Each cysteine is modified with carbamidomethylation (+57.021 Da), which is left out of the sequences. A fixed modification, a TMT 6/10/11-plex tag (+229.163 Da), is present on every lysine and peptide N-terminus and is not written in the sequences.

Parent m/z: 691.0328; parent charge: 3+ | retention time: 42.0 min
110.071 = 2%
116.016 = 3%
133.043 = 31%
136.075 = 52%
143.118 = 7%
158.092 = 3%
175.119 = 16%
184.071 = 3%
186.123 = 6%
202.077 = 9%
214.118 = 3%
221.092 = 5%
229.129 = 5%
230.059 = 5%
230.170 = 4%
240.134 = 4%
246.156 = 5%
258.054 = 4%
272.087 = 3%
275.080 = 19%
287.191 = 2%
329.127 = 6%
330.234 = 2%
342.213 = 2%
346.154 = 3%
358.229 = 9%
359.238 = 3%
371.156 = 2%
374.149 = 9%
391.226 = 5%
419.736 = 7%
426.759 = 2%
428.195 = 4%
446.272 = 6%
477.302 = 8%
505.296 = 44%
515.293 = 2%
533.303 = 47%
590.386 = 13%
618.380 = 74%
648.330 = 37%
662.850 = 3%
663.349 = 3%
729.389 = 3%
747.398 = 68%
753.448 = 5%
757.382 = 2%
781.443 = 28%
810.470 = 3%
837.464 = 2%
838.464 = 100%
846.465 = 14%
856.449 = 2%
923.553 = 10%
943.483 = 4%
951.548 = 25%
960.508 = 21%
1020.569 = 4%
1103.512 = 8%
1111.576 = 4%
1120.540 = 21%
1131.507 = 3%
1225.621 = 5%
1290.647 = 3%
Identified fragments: 175.119 -> y1; 246.156 -> y2; 359.238 -> y3; 446.272 -> y4; 533.303 -> y5; 648.330 -> y6; 747.398 -> y7; 846.465 -> y8; 960.508 -> y9; 1120.540 -> y10; 1290.647 -> y12; 287.191 -> b1; 358.229 -> b2; 505.296 -> b3; 618.380 -> b4; 781.443 -> b5; 838.464 -> b6; 951.548 -> b7; 1111.576 -> b8; 1225.621 -> b9; 158.092 -> y1-NH3; 229.129 -> y2-NH3; 342.213 -> y3-NH3; 515.293 -> y5-H2O; 729.389 -> y7-H2O; 943.483 -> y9-NH3; 1103.512 -> y10-NH3; 330.234 -> a2; 477.302 -> a3; 590.386 -> a4; 753.448 -> a5; 810.470 -> a6; 923.553 -> a7; 186.123 -> internal-NV-CO; 214.118 -> internal-NV; 221.092 -> internal-YG; 275.080 -> internal-CN; 374.149 -> internal-CNV; 133.043 -> Imm-C(cam); 136.075 -> Imm-Y; 230.170 -> cleaved tag
ID: GAFIYGICNVVDSSIAR
Match confidence: very strong, 99%
Mods: only the fixed ones
Elemental formula: C89[13C]4H148N23[15N]O27S
Calculated mass: 2070.0771 Da
Explained intensity: 89%
Cleavages seen: 16 of 16
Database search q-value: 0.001
Neutral mass: 2070.077 Da
Residues the ladder does not order: none

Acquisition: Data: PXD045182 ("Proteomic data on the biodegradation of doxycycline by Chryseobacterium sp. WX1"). Species of origin: Chryseobacterium sp. P567. Conditions of this sample: strain: WX1; material: cells; time: 24 h; medium: doxycycline degradation medium. Proteins were subjected to digestion with trypsin. Fragment spectra were generated by HCD and measured on Orbitrap Exploris 480.